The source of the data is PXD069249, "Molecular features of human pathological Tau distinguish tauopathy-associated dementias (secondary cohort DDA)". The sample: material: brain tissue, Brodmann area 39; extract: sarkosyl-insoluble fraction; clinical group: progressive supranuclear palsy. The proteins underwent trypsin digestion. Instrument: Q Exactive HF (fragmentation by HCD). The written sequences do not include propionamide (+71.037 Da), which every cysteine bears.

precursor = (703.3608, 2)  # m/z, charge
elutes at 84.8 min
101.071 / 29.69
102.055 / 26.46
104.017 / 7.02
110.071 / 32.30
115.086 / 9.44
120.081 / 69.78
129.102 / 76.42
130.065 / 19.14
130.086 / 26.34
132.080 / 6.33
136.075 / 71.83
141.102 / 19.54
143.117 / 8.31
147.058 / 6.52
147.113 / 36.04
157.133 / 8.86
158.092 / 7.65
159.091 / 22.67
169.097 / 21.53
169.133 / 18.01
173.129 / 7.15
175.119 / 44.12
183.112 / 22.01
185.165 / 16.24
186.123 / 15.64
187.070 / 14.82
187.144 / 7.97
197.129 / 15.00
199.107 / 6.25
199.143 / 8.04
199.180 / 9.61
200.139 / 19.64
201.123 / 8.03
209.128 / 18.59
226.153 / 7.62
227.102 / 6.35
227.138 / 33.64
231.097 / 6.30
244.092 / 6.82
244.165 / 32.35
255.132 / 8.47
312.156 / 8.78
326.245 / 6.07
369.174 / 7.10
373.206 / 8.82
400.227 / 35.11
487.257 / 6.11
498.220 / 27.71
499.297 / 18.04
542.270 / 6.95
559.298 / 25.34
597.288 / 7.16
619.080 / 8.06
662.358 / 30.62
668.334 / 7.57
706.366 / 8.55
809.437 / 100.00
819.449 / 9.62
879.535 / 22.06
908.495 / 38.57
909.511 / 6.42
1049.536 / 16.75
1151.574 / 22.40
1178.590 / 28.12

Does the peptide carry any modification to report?
None to report.

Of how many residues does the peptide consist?
Length: 11 residues.

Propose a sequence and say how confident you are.
QVETELFPCLR
Reliability: firm, 99%
Also possible: none

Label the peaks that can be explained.
101.071 is a1, 102.055 is imm(E), 120.081 is imm(F), 158.092 is y1-NH3, 175.119 is y1, 200.139 is a2, 542.270 is y4-NH3, 559.298 is y4, 706.366 is y5, 819.449 is y6, 1049.536 is y8, 1178.590 is y9

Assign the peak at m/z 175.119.
The peak at m/z 175.119 is the ion y1, which here means the last residue (R), charge 1+.